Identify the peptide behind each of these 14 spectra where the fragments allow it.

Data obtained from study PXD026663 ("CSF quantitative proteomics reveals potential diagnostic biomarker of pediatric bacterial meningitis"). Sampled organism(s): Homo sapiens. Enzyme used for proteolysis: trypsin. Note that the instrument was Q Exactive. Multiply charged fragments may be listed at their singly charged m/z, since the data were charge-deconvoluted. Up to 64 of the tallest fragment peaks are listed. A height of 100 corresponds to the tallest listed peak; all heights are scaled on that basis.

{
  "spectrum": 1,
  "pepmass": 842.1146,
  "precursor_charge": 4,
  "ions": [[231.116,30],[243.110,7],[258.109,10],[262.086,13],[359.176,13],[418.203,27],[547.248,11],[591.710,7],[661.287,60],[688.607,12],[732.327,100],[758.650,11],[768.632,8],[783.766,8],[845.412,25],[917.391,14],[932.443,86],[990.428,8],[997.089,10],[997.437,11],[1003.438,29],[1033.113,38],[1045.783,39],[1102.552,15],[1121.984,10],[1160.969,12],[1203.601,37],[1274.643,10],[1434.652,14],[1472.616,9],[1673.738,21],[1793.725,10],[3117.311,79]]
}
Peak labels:
231.12,b2+
258.11,EQ internal
359.18,b3+
418.20,y3+
547.25,y4+
591.71,b9++
661.29,y5+
732.33,y6+
845.41,y7+
932.44,y8+
1045.78,y26+++
1102.55,y10+
1160.97,b19++
1203.60,y11+
1274.64,y12+
1434.65,y13+
3117.31,y26-H2O+
Peptide call: MVQEQC(cam)C(cam)HSQLEELHC(cam)ATGISLANEQDR with a sodium ion in place of a proton (+21.982 Da) (unlocalised) - fairly confident
Source protein: Fibulin-1 (FBLN1, P23142)
Location: 63-90
Protein's organism: Homo sapiens
Observed mass: 3364.429 Da

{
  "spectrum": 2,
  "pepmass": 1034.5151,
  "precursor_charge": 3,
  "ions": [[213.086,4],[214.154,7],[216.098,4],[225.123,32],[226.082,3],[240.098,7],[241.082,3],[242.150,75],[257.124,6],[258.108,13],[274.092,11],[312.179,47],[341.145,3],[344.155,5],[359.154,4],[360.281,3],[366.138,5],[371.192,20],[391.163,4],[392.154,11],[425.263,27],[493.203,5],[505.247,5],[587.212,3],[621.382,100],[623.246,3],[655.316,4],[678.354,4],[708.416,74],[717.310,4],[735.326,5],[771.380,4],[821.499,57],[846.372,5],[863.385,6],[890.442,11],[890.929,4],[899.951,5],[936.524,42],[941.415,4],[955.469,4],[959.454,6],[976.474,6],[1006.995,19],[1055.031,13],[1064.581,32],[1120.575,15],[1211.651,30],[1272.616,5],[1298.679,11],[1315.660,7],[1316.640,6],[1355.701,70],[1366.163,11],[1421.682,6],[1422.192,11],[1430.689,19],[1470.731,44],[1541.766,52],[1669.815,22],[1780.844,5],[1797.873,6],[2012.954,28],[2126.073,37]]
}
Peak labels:
214.15,a2+
216.10,SQ internal
225.12,b2-NH3+
240.10,QE-H2O internal
242.15,b2+
257.12,QQ internal
258.11,QE internal
312.18,y2+
341.15,QET-H2O internal
344.16,SQQ internal
359.15,QET internal
371.19,b3+
391.16,FQD internal
392.15,SNW(kyn) internal
425.26,y3+
493.20,TSNW(kyn) internal
621.38,y5+
678.35,y12++
708.42,y6+
771.38,y14++
821.50,y7+
846.37,b7-NH3+
863.39,b7+
890.44,y16-H2O++
890.93,y16-NH3++
936.52,y8+
959.45,b8-NH3+
976.47,b8+
1007.00,y18++
1055.03,y19-NH3++
1064.58,y9+
1211.65,y10+
1298.68,y11+
1315.66,y23++
1355.70,y12+
1366.16,y24++
1421.68,y25-H2O++
1422.19,y25-NH3++
1430.69,y25++
1470.73,y13+
1541.77,y14+
1669.82,y15+
1780.84,y16-NH3+
1797.87,y16+
2012.95,y18+
2126.07,y19+
Peptide call: LQETSNW(kyn)LLSQQQADGSFQDLSPVIHR - fairly confident
Modifications: oxidation to kynurenine on W7
Formula: C134H209N39O46
Bond coverage: 20 of 26
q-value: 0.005
Source protein: Complement C4-B (C4B, P0C0L5)
Location: 1100-1126
Protein's organism: Homo sapiens
Observed mass: 3100.523 Da

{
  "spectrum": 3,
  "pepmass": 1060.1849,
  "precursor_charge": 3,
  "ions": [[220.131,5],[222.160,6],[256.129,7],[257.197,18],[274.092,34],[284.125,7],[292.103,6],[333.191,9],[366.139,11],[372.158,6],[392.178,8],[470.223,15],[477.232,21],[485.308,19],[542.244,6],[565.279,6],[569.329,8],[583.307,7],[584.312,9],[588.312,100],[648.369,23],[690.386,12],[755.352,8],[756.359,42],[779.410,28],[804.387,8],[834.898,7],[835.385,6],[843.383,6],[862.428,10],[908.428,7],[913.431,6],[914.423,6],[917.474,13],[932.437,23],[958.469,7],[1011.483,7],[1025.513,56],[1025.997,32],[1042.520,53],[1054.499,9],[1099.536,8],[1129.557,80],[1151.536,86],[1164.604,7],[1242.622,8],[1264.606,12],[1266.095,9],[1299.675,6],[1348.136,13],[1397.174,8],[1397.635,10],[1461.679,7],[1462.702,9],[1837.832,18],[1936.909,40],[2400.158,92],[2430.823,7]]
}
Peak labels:
256.13,PGT internal
257.20,b2+
284.13,EPG internal
333.19,y2+
485.31,b4+
542.24,PDISE internal
565.28,y10++
588.31,y5+
648.37,b5+
779.41,b6+
804.39,y7+
917.47,y8+
1025.51,b17++
1054.50,parent-NH3+++
1099.54,y19-H2O++
1129.56,y10+
1242.62,y11+
1266.10,y22++
1397.17,y24++
1461.68,y25++
1837.83,b15+
1936.91,b16+
2400.16,y21+
Peptide call: KKEVYMPSSIFQDDFVIPDISEPGTWK with a sodium ion in place of a proton (+21.982 Da); the site is not settled - tentative
Observed mass: 3177.533 Da

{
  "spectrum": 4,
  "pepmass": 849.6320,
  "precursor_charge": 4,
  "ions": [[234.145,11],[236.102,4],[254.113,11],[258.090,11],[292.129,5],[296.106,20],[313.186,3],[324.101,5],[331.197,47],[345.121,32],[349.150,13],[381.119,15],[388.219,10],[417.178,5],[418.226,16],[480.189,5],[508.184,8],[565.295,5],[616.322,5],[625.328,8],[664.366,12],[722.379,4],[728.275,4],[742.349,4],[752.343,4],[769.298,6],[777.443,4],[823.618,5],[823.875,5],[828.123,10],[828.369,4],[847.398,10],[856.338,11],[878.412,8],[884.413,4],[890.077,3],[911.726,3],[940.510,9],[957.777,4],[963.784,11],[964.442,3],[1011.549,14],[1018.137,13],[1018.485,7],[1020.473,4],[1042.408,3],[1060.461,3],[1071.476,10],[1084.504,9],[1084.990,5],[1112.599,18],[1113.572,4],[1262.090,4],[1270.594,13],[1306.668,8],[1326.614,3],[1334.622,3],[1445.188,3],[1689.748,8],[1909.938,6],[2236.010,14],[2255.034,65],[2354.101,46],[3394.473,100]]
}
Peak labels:
234.15,y2+
258.09,PC(cam) internal
292.13,YQ internal
296.11,C(cam)Y-CO internal
313.19,y3-H2O+
324.10,C(cam)Y internal
331.20,y3+
345.12,b3+
349.15,GYQ internal
381.12,C(cam)YG internal
418.23,y4+
480.19,a4+
508.18,b4+
565.30,y5+
664.37,y6+
722.38,y12++
728.28,b6+
752.34,y19+++
769.30,PC(cam)YGYQ internal
777.44,y7+
847.40,y21+++
856.34,b7+
878.41,y15-NH3++
890.08,y22+++
940.51,y8+
1011.55,y9+
1042.41,b8+
1084.50,y18++
1112.60,y10+
1262.09,y21-NH3++
1270.59,y21++
1306.67,y11+
1334.62,y22++
1909.94,y16+
2255.03,y19+
2354.10,y20+
Peptide call: SPC(cam)YGYQWVSEEHEEAHH(cam)TAYLVFSPSK - doubtful; else SPC(cam)YGYQWVSEEHEEAH(cam)HTAYLVFSPSK - doubtful; else SPC(cam)YGYQWVSEEH(cam)EEAHHTAYLVFSPSK - doubtful
Too few site-determining ions to place the modification firmly.
Observed mass: 3394.499 Da

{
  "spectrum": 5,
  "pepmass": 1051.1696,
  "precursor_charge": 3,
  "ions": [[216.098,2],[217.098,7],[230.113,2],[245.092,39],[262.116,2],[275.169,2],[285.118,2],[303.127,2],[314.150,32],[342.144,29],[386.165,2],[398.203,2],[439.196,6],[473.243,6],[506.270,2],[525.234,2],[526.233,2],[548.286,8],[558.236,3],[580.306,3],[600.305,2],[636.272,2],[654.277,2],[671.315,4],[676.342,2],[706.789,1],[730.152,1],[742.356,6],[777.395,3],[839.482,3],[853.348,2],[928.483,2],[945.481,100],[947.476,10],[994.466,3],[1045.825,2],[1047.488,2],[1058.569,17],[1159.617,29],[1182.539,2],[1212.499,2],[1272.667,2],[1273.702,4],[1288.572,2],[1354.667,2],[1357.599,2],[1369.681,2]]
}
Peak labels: no assignments
Peptide call: no peptide assigned
Observed mass: 3150.487 Da

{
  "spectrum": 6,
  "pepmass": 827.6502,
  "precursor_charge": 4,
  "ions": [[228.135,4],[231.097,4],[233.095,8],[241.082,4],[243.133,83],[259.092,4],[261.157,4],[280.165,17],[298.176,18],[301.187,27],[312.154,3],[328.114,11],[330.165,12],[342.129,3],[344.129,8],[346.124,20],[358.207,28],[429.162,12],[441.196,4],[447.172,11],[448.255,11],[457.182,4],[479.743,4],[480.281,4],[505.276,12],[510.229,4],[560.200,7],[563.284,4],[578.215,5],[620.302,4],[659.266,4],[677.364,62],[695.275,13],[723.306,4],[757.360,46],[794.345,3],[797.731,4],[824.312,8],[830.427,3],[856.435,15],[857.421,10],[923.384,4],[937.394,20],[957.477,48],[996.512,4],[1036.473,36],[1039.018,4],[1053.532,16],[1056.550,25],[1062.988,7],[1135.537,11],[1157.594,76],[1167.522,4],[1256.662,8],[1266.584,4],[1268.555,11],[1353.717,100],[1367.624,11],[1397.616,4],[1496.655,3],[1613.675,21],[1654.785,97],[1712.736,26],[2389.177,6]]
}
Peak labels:
231.10,ET internal
233.10,TM internal
241.08,EE-H2O internal
243.13,b2+
259.09,EE internal
280.17,PVT-H2O internal
298.18,PVT internal
301.19,y3+
312.15,b3-H2O+
328.11,ESE-H2O internal
330.17,b3+
346.12,ESE internal
441.20,b4-H2O+
447.17,SEET internal
448.26,y4+
457.18,H(cam)DF internal
510.23,TVH(cam)D internal
563.28,y5+
677.36,y12++
757.36,y6+
856.44,y7+
957.48,y8+
1056.55,y9+
1157.59,y10+
1256.66,y11+
1353.72,y12+
2389.18,y22+
Peptide call: LESEETMVLEAHDAQGDVPVTVTVH(cam)DFPGK - doubtful; else LESEETMVLEAHDAQGDVPVTVTVHDFPGK(cam) - doubtful; else LESEETMVLEAHDAQGDVPVTVTVHD(cam)FPGK - doubtful
Too few site-determining ions to place the modification firmly.
Observed mass: 3306.572 Da

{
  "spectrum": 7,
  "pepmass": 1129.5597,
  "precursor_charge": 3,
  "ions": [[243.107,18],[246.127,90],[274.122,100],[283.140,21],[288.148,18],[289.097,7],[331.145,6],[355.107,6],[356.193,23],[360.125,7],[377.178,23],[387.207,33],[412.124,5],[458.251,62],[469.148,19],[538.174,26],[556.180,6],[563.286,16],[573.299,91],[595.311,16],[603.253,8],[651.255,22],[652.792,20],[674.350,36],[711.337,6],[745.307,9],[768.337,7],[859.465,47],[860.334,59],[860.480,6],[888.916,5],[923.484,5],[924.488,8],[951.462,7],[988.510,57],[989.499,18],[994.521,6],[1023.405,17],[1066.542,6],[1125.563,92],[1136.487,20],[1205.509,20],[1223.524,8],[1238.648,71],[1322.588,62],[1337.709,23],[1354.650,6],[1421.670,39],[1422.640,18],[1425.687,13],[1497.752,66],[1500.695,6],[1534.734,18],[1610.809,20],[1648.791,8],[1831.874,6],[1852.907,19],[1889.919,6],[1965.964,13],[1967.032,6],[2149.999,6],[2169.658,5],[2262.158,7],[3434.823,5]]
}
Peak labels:
243.11,NQ internal
246.13,LC(cam)-CO internal
274.12,LC(cam) internal
288.15,b2+
356.19,LNQ internal
377.18,y3+
563.29,y9++
573.30,y5+
603.25,b10-H2O++
652.79,b11-H2O++
674.35,y6+
711.34,b12++
745.31,b6+
859.47,y7+
860.33,b7+
888.92,b15++
988.51,y8+
1023.41,b8+
1125.56,y9+
1136.49,b9+
1205.51,b10-H2O+
1223.52,b10+
1238.65,y10+
1322.59,b11+
1337.71,y11+
1421.67,b12+
1497.75,y12+
1534.73,b13+
1610.81,y13+
1648.79,b14+
1852.91,y15+
1889.92,b16+
Peptide call: RMPC(cam)AEDYLSVVLNQLC(cam)VLHEK(cam)TPVSDR - fairly confident
Modifications: carbamidomethylation on C4, carbamidomethylation on C17 and carbamidomethylation on K22
Formula: C144H236N42O46S3
Bond coverage: 20 of 27
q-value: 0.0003
Source protein: Albumin (ALB, P02768)
Location: 469-496
Protein's organism: Homo sapiens
Observed mass: 3385.657 Da

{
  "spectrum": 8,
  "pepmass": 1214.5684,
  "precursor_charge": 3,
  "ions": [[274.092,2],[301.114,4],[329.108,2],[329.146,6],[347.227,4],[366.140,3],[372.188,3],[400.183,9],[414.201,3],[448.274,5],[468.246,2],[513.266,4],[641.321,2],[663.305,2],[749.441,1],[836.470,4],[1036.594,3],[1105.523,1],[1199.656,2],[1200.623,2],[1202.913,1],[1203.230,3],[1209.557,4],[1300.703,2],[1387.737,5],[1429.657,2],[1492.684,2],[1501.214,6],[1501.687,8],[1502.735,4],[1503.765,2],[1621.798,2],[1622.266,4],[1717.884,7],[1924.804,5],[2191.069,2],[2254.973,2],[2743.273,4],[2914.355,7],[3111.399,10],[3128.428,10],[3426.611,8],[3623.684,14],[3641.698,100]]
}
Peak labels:
301.11,DNA internal
329.15,b3+
347.23,y3+
372.19,a4+
400.18,b4+
414.20,DNAL internal
448.27,y4+
513.27,b5+
641.32,b6+
749.44,y7+
836.47,y8+
1036.59,y10+
1199.66,y11+
1300.70,y12+
1387.74,y13+
1492.68,y28-NH3++
1501.21,y28++
1502.74,y14+
1717.88,y16+
1924.80,b18+
2191.07,y20+
2254.97,b21+
2743.27,y25+
2914.36,y27+
3111.40,y29-H2O+
3641.70,parent+
Peptide call: VDNALQSGNSQESVTEQDSKDSTYSLSSTLTLSK plus a sodium ion in place of a proton (+21.982 Da), site not determined - fairly confident
Observed mass: 3640.683 Da

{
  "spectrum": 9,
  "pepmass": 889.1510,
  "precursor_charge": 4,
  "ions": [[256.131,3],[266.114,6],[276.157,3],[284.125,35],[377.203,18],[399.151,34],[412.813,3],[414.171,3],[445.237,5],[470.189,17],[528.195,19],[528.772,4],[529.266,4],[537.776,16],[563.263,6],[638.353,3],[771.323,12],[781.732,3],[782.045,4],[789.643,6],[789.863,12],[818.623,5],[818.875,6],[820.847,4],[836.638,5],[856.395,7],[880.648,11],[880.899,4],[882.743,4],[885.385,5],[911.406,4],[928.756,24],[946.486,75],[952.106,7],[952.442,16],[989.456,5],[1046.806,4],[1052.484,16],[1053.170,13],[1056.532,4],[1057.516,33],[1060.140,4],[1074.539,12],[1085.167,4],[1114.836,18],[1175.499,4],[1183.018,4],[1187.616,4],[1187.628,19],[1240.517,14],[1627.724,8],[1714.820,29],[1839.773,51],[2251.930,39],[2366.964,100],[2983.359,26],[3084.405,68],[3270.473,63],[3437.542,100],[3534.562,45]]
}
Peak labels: no assignments
Peptide call: unknown
Observed mass: 3552.575 Da

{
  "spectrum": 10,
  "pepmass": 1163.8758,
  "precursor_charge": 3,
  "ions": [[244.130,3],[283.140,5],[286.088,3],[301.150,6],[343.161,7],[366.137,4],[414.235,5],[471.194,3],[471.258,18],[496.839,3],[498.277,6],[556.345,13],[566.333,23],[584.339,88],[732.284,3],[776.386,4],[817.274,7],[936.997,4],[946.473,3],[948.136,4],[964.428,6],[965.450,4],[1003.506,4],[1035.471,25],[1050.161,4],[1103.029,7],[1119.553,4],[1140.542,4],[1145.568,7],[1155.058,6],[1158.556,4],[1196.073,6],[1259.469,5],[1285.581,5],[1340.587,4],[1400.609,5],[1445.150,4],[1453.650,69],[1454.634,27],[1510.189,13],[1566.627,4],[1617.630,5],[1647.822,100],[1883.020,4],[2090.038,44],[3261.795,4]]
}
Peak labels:
244.13,DK internal
301.15,GDK internal
343.16,b4+
414.24,GDKL internal
471.26,b5+
498.28,y4+
556.35,a6+
566.33,b6-H2O+
584.34,b6+
937.00,y16++
946.47,y7+
1003.51,y8+
1103.03,y19++
1140.54,y9+
1196.07,y21++
1285.58,b12+
1340.59,y23++
1400.61,b13+
1445.15,y25-NH3++
1453.65,y25++
1510.19,y26++
1617.63,b15+
1647.82,y14+
2090.04,y18+
Peptide call: AVGDKLPEC(cam)EADDGC(cam)PKPPEIAHGYVE(cam)HSVR - doubtful; else AVGDKLPEC(cam)EADDGC(cam)PKPPEIAH(cam)GYVEHSVR - doubtful
Too few site-determining ions to place the modification firmly.
Observed mass: 3488.606 Da

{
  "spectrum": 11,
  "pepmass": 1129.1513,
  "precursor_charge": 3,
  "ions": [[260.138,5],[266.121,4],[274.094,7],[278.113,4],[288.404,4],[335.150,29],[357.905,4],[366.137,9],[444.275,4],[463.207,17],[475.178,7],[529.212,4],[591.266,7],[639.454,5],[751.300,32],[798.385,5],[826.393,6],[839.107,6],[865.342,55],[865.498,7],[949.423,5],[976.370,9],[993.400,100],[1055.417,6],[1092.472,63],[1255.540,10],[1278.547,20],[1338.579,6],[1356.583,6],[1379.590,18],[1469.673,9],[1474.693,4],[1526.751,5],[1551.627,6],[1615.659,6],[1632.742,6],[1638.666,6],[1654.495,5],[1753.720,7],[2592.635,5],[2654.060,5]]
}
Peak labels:
335.15,y2+
463.21,y3+
591.27,y4+
751.30,y5+
826.39,b7+
865.34,y6+
976.37,y7-NH3+
993.40,y7+
1092.47,y8+
1255.54,b11+
1278.55,y9+
1338.58,b12-H2O+
1356.58,b12+
1379.59,y10+
1469.67,b13+
1551.63,y12+
1632.74,b14+
1638.67,y13+
1753.72,y14+
Peptide call: LSSQC(cam)LHQN(deam)GETLYN(deam)SGDTWVQNC(cam)QQC(cam)R - tentative; else LSSQC(cam)LHQ(deam)NGETLYNSGDTWVQNC(cam)QQC(cam)R as its M+1 isotope - doubtful
Source protein: Protein kinase C-binding protein NELL2 (NELL2, Q99435)
Location: 696-723
Protein's organism: Homo sapiens
Observed mass: 3384.432 Da

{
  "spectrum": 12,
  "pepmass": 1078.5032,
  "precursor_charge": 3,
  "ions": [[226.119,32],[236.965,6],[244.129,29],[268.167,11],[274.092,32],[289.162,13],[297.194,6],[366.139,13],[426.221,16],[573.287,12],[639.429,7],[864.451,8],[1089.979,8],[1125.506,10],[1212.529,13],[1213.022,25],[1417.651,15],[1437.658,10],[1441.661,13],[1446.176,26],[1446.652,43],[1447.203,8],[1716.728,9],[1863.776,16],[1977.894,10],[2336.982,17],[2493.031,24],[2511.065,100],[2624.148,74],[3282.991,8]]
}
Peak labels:
226.12,b3-H2O+
244.13,b3+
268.17,GPI internal
289.16,y2+
426.22,y3+
573.29,y4+
1089.98,y18++
1125.51,y19++
1212.53,y21++
1213.02,y21++ M+1
1417.65,y25++
1437.66,y26-NH3++
1441.66,y12+
1446.18,y26++
1716.73,y14+
1863.78,y15+
2336.98,y20+
2493.03,y22-H2O+
2511.07,y22+
2624.15,y23+
Peptide call: GVSVGPILSSSASDIFC(cam)DN(-nh3)ENGPNFLFHNR - doubtful; else GVSVGPILSSSASDIFC(cam)DNEN(-nh3)GPNFLFHNR - doubtful; else GVSVGPILSSSASDIFC(cam)DNENGPN(-nh3)FLFHNR - doubtful
Too few site-determining ions to place the modification firmly.
Observed mass: 3232.488 Da

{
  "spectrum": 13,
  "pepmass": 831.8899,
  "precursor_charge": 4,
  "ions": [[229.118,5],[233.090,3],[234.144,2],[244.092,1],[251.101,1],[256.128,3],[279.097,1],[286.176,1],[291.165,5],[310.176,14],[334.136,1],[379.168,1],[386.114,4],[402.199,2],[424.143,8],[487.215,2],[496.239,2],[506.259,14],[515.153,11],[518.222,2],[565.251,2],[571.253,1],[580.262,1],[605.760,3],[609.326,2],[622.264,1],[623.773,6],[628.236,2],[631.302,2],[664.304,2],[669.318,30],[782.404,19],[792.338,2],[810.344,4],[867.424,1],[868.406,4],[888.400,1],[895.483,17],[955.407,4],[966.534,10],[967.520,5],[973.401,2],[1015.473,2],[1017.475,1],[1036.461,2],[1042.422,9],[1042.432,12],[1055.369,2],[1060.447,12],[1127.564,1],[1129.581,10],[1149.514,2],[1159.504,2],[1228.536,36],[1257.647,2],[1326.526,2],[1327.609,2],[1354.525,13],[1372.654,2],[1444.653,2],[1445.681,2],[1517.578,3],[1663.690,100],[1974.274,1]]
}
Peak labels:
229.12,VE internal
233.09,YS-H2O internal
234.14,y2+
244.09,DQ internal
251.10,YS internal
279.10,DY internal
286.18,VSV internal
291.17,y3+
379.17,b3+
402.20,y4-NH3+
487.22,b8++
506.26,y5+
565.25,b4+
571.25,b10-H2O++
580.26,b10++
622.26,b5+
623.77,b11++
664.30,b12-H2O++
669.32,y6+
782.40,y7+
792.34,b7-H2O+
810.34,b7+
895.48,y8+
955.41,b8-H2O+
966.53,y9+
973.40,b8+
1042.43,b9-H2O+
1060.45,b9+
1129.58,y10+
1159.50,b10+
1228.54,b11-H2O+
1257.65,y11+
1327.61,b12-H2O+
1372.65,y12+
1444.65,b25-H2O++
Peptide call: (cam)-SPHWGSTYSVSVVETDYDQYALLYSQGSK - tentative; else SPH(cam)WGSTYSVSVVETDYDQYALLYSQGSK - doubtful
Too few site-determining ions to place the modification firmly.
Observed mass: 3323.530 Da

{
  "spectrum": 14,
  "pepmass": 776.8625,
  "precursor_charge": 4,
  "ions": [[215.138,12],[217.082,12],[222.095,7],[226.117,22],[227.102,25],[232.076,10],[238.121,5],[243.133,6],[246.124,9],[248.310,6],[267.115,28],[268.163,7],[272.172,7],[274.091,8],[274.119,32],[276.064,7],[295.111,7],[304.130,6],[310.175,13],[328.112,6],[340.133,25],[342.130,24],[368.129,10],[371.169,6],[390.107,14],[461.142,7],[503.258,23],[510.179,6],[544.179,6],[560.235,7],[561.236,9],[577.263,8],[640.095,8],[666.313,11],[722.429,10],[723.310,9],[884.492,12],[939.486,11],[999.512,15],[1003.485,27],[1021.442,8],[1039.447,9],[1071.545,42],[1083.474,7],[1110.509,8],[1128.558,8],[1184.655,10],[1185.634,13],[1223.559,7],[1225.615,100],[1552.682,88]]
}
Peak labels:
268.16,PGL internal
310.18,y2+
342.13,PEN(deam) internal
390.11,C(cam)DN internal
461.14,AC(cam)DN internal
884.49,y7+
999.51,y8+
1021.44,b9-H2O+
1039.45,b9+
1128.56,y9+
1223.56,b11+
1225.62,y10+
Peptide call: LPHC(cam)VSEESLAC(cam)DNPGLPEN(deam)GYQILYK - fairly confident
Modifications: carbamidomethylation on C4, carbamidomethylation on C12 and deamidation on N20
Formula: C135H206N34O46S2
Bond coverage: 7 of 26
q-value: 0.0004
Source protein: Seizure 6-like protein (SEZ6L, Q9BYH1)
Location: 862-888
Protein's organism: Homo sapiens
Observed mass: 3103.421 Da